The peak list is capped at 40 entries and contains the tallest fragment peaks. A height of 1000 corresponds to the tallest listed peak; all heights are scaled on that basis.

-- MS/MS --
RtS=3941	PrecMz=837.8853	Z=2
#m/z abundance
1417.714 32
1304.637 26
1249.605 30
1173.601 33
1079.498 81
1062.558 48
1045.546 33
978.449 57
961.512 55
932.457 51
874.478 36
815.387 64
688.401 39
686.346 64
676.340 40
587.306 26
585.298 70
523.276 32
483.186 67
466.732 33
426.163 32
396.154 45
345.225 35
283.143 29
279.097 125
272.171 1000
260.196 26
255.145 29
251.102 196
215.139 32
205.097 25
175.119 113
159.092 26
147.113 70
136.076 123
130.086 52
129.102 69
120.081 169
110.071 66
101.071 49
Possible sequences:
  DYFGLTYETPTDPR (prob. 99%)
PTMs: none | Monoisotopic mass: 1673.7573 Da | Error: -0.8 ppm | Intensity explained: 71% | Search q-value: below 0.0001 | Neutral mass: 1673.756 Da | Order not shown by the fragments: D1-Y2, P10-D12
Matched peaks:
- 120.081: Imm-F
- 136.076: Imm-Y
- 175.119: y1
- 205.097: internal-FG
- 215.139: internal-LT
- 251.102: a2
- 255.145: y2-NH3
- 272.171: y2
- 279.097: b2
- 426.163: b3
- 483.186: b4
- 585.298: y5
- 686.346: y6
- 815.387: y7
- 978.449: y8
- 1079.498: y9
- 1249.605: y11

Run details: Sample from Drosophila melanogaster. The protease here was trypsin. Spectra from Q Exactive, fragmentation method HCD.